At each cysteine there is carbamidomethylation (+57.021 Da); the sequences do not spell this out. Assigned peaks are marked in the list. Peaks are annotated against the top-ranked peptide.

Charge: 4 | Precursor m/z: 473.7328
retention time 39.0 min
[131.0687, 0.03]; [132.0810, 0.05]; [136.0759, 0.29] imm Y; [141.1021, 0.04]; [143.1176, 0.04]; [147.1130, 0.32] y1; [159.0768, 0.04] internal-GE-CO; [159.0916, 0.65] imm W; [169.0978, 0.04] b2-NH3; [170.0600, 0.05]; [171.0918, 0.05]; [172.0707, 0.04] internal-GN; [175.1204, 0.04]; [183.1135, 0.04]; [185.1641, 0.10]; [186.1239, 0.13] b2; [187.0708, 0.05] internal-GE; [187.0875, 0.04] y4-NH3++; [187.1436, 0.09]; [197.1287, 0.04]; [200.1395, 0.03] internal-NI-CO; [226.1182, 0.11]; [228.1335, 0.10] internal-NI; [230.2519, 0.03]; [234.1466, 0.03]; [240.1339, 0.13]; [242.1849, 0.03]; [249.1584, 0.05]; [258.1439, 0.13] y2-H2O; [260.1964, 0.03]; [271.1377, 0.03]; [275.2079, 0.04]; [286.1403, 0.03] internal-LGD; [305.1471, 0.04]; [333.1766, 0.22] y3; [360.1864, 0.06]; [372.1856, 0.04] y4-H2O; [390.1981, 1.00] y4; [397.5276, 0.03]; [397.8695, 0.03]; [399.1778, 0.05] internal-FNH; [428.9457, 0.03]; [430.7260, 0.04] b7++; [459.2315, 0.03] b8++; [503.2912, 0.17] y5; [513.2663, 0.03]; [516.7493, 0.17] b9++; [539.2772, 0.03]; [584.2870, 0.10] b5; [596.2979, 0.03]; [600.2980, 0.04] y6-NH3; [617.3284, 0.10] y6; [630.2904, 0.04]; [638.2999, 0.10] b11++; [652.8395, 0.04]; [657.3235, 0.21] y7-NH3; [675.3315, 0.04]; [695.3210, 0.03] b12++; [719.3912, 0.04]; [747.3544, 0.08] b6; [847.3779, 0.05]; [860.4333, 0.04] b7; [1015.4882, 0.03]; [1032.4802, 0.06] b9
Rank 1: GKFNHYLGDWGNIGGEK (0.99)
Mods: none
Intensity explained: 74%
Bond coverage: 11 of 16
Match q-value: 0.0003
From protein: Cytochrome b-c1 complex subunit 8 (BJF96_g2642, A0A2J8FS22)
Residues: 16-32
Species: Verticillium dahliae
Precursor neutral mass: 1890.902 Da

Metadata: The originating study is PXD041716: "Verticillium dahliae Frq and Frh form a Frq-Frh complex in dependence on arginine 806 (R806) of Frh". Sample organism: Verticillium dahliae JR2. Recorded for this sample: strain: JR2; material: mycelium; medium: simulated xylem medium (liquid); time: 2 days. The protein sample was treated with trypsin for digestion. Instrument: Q Exactive HF, HCD.